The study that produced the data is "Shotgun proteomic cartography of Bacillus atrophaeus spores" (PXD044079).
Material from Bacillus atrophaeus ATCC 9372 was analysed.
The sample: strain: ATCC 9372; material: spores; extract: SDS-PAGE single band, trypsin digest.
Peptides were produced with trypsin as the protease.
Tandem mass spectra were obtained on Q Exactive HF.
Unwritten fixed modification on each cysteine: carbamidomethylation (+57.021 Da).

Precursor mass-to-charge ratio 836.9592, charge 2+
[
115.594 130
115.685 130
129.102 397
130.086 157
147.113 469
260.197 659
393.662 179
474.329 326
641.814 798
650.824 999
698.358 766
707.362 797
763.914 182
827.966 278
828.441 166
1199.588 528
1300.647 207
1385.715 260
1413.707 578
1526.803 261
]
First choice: VKEGREEEIETIIK
Assignment confidence: 90%
PTMs: none
Matched intensity: 88%
Bond coverage: 4 of 13
Protein match: NADH-dependent flavin oxidoreductase (BATR1942_10410, A0ABN3ZAP5)
Position in protein: 331-344
Species: Bacillus atrophaeus
Observed mass: 1671.904 Da
Stretches of unproven order: V1-E10
Assignments: {"129.102": "y1-18", "130.086": "y1-17", "147.113": "y1", "260.197": "y2", "474.329": "y4", "641.814": "b11-18(2+)", "650.824": "b11(2+)", "698.358": "b12-18(2+)", "707.362": "b12(2+)", "763.914": "b13(2+)", "828.441": "p-17(2+)", "1199.588": "b10", "1300.647": "b11", "1413.707": "b12", "1526.803": "b13"}